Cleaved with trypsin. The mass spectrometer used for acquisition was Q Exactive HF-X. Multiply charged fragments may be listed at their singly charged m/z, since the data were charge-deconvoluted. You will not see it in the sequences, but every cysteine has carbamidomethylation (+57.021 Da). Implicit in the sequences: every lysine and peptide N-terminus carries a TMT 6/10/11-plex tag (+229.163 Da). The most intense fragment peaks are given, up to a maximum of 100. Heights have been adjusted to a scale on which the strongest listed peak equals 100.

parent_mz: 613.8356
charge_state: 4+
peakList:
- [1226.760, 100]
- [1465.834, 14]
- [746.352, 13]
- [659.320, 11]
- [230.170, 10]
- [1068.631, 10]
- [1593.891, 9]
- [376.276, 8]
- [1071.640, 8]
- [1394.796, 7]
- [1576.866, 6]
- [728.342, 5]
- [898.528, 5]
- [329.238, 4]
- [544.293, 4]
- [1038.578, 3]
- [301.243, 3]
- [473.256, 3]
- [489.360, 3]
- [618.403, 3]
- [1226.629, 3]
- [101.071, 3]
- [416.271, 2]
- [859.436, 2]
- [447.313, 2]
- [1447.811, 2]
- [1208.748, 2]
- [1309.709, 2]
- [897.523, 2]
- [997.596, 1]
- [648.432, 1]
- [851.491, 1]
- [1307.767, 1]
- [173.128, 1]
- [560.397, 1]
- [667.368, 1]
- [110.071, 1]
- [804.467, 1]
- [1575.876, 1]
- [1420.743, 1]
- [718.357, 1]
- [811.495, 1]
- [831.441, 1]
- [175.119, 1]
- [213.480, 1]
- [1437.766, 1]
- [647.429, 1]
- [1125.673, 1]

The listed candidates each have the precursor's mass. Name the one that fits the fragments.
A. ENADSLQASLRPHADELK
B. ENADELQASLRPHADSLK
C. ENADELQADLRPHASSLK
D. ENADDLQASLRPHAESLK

Answer A: ENADSLQASLRPHADELK. How many b and y ions match? 14 for A, 6 for B, 6 for C and 6 for D.

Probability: 0.99
Ion assignments:
1465.834,y11
746.352,b5
659.320,b4
230.170,tag ion
1593.891,y12
376.276,y1
1394.796,y10
1576.866,y12-17
728.342,b5-18
544.293,b3
1038.578,y7
473.256,b2
489.360,y2
618.403,y3
101.071,Imm-Q
859.436,b6
1447.811,y11-18
1307.767,y9
110.071,Imm-H
804.467,y5
1575.876,y12-18
718.357,a5
831.441,a6